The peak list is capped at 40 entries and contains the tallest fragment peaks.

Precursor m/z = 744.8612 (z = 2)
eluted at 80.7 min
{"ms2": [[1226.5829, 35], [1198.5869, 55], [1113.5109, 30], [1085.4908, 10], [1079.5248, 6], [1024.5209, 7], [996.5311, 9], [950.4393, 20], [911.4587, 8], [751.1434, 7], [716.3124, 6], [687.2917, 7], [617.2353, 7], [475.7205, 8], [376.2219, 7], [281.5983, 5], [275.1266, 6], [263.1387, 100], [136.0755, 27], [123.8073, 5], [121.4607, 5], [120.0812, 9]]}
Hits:
* SDERPFFAYLPF: favoured
Measured neutral mass: 1487.708 Da
Annotation:
- y2, 263.1387
- a10, 1198.5869
- b10, 1226.5829
- b9, 1113.5109
- imm Y, 136.0755
- b8, 950.4393
- imm F, 120.0812
- b8^2+, 475.7205
- y3, 376.2219

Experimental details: The study's record names Lathyrus oleraceus and Aspergillus oryzae RIB40. Proteolysis: trypsin. Instrument used: Orbitrap Exploris 480.